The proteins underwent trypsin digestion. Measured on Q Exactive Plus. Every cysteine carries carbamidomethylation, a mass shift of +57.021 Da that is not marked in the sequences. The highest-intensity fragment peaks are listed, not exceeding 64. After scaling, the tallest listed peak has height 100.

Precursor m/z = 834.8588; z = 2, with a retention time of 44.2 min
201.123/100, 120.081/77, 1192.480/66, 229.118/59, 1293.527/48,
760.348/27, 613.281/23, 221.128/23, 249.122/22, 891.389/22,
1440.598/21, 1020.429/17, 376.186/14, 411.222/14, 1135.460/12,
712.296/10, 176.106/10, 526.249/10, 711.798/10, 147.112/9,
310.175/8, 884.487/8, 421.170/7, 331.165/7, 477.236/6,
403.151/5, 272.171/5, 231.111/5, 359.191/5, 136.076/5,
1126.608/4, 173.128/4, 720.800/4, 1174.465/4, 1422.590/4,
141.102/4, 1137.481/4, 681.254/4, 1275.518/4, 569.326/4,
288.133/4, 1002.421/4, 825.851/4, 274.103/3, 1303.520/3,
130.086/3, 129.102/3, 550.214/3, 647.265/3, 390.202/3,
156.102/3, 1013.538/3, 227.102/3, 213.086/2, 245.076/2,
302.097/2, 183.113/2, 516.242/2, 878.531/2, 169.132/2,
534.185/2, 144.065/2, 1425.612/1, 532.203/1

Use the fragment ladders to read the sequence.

The precursor ion (m/z 834.8588, charge 2+) has a neutral mass of 1667.703 Da.

y series, C-terminal end first, starting from the mass of water plus a proton (19.018):
y1 147.112: +128.094 = K
y2 310.175: +163.063 = Y
y3 411.222: +101.047 = T
y4 526.249: +115.027 = D
y5 613.281: +87.032 = S
y6 760.348: +147.067 = F
y7 891.389: +131.041 = M
y8 1020.429: +129.040 = E
y9 1135.460: +115.031 = D
y10 1192.480: +57.020 = G
y11 1293.527: +101.047 = T
y12 1440.598: +147.071 = F
From: last y ion; to: whole peptide (MH+); difference: 228.11 = a gap, perhaps D + L/I, or E + V, or M + P

Start at 1.007 (a proton) and follow the b series from the N-terminus:
b2 229.118: +228.111 = a gap, perhaps D + L/I, or E + V, or M + P
b3 376.186: +147.068 = F
b4 477.236: +101.050 = T

That gives [gap 228.111]FTGDEMFSDTYK; these steps do not settle the rest.

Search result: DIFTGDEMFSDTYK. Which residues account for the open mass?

228.111 = DI (calculated 228.111)
The peptide's calculated mass is 1667.703 Da.

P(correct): 0.99
Fragment matches: {"a2": 201.12, "F immonium": 120.08, "y10": 1192.48, "b2": 229.12, "y11": 1293.53, "y6": 760.35, "y5": 613.28, "int(FT-CO)": 221.13, "int(FT)": 249.12, "y7": 891.39, "y12": 1440.60, "y8": 1020.43, "b3": 376.19, "y3": 411.22, "y9": 1135.46, "y12-H2O²⁺ isotope": 712.30, "y4": 526.25, "y12-H2O²⁺": 711.80, "y1": 147.11, "y2": 310.18, "int(FTGD)": 421.17, "b4": 477.24, "int(FT-H2O)": 231.11, "Y immonium": 136.08, "y12²⁺": 720.80, "y10-H2O": 1174.47, "y12-H2O": 1422.59, "y11-H2O": 1275.52, "y8-H2O": 1002.42, "parent-H2O²⁺": 825.85, "int(TGD)": 274.10, "y1-NH3": 130.09, "y1-H2O": 129.10, "y11²⁺": 647.27, "int(DE)": 245.08, "int(GDE)": 302.10, "b5-H2O": 516.24}